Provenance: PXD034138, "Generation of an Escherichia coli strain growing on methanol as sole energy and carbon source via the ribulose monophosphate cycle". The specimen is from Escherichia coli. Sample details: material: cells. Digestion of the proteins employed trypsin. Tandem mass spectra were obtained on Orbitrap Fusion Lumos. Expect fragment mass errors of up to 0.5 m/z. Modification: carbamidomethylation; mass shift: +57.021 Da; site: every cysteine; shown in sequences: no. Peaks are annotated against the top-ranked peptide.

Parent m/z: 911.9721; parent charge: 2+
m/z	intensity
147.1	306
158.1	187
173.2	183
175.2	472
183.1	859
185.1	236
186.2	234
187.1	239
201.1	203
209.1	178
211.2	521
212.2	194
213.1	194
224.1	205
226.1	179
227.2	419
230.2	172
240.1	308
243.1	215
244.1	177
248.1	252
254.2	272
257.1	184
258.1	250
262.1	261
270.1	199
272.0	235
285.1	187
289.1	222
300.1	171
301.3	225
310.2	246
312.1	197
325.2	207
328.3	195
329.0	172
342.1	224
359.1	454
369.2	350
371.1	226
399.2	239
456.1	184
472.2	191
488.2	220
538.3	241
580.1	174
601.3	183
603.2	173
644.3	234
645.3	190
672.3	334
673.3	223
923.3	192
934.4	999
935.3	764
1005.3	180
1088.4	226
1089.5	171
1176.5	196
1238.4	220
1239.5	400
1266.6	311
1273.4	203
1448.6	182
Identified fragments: y1 at 147.1 | y2 at 248.1 | b2 at 244.1 | b3 at 359.1 | b4 at 472.2 | b6 at 672.3 | b8 at 934.4 | b11 at 1266.6 | y2-H2O at 230.2 | b2-H2O at 226.1 | b2-NH3 at 227.2 | b3-NH3 at 342.1 | b10-H2O at 1088.4 | a6 at 644.3 | b8 isotope at 935.3
Peptide call: SRDLTVFDATCPLVTK
Certainty: 99%
PTMs: only the fixed ones | Formula: C79H131N21O26S | Calculated mass: 1821.9295 Da | Intensity explained: 31% | Bond coverage: 8 of 15 | Source protein: 4-hydroxy-3-methylbut-2-enyl diphosphate reductase (ispH, P62625) | Organism: Escherichia coli | Residues the ladder does not order: S1-R2, T5-V6, F7-D8, A9-C11, P12-V14